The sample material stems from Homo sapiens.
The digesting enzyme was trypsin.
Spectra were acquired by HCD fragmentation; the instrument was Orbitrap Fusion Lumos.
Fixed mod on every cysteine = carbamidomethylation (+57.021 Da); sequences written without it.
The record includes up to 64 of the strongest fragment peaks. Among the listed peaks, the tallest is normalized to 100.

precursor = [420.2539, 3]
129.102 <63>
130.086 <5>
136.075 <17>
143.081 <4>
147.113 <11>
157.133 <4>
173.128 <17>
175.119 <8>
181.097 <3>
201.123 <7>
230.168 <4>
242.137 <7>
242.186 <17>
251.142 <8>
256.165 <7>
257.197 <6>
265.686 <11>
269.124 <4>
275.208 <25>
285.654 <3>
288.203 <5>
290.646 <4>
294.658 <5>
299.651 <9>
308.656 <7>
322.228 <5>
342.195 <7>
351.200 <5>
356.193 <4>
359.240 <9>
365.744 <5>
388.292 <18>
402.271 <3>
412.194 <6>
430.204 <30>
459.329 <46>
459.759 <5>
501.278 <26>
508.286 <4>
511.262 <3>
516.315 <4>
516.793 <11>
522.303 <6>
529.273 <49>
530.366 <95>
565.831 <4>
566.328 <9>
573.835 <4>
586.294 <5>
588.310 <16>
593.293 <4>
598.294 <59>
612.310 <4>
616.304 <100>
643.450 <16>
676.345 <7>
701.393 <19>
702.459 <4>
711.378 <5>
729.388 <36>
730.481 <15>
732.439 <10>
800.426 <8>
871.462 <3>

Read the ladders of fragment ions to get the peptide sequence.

The precursor's neutral mass is 1257.740 Da, given m/z 420.2539 and charge 3+.

y series read C-terminus first; origin at water plus a proton (19.018):
y1 147.113: +128.095 = K
y2 275.208: +128.095 = K
y3 388.292: +113.084 = L/I
y4 459.329: +71.037 = A
y5 530.366: +71.037 = A
y6 643.450: +113.084 = L/I
y7 730.481: +87.031 = S
Difference between MH+ and the last y ion: 528.27 = a stretch of undetermined residues

Beginning at a proton (1.007), read the b ions from the N-terminus:
b 430.204: +429.197 = a stretch of undetermined residues
b 529.273: +99.069 = V
b 616.304: +87.031 = S
b 729.388: +113.084 = L/I
b 800.426: +71.038 = A
b 871.462: +71.036 = A
How far from the last b ion to MH+ minus water? 369.27 = a stretch of undetermined residues

From these steps alone: [429.197 Da]VSLAALKK. Mass does not tell L from I, so L stands for either.

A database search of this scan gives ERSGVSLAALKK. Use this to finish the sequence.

ERSG accounts for the 429.197 gap (calc. 429.197).
Its calculated mass is 1257.740 Da, and the precursor gives 1257.740.

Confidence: almost certain, 99%
Interpreted peaks: y1 = 147.113; y2 = 275.208; y3 = 388.292; y4 = 459.329; y4++ = 230.168; y5 = 530.366; y5++ = 265.686; y6 = 643.450; y6++ = 322.228; y7 = 730.481; y7++ = 365.744; b4 = 430.204; b5 = 529.273; b6 = 616.304; b6++ = 308.656; b7 = 729.388; b8 = 800.426; b9 = 871.462; y1-H2O = 129.102; y1-NH3 = 130.086; y2-H2O = 257.197; b2-NH3 = 269.124; b4-H2O = 412.194; b5-H2O = 511.262; b6-H2O = 598.294; b6-H2O++ = 299.651; b7-H2O = 711.378; b7-H2O++ = 356.193; a5 = 501.278; a6 = 588.310; a7 = 701.393; internal-AA = 143.081; internal-SL-CO = 173.128; internal-SL = 201.123; internal-LK = 242.186; internal-LAA = 256.165